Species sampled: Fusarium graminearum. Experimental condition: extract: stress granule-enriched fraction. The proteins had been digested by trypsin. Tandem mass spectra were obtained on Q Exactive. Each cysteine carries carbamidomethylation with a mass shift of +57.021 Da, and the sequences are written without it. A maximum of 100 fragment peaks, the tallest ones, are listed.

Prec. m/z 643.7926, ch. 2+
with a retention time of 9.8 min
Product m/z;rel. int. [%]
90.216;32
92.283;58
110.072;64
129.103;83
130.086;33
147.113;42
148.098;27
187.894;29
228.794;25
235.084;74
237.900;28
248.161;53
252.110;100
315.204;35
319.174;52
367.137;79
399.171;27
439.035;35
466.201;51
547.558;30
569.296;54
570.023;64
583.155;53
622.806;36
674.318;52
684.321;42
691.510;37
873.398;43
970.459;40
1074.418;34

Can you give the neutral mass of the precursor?
Mass (neutral) 1285.571 Da, computed as (m/z − 1.00728) × 2.

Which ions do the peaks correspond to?
b2 = 252.110 | y1-H2O = 129.103 | b3 = 367.137 | b2-NH3 = 235.084 | imm H = 110.072 | y5 = 569.296 | y2 = 248.161 | b4 = 466.201 | y1 = 147.113 | y6 = 684.321 | y1-NH3 = 130.086

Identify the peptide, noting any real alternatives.
NHDVHDGTYTK (confidence 0.99)

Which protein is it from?
Signal recognition particle receptor subunit beta (FUG_LOCUS323919, A0A2H3FMB3, Gibberella zeae), residues 100 to 110.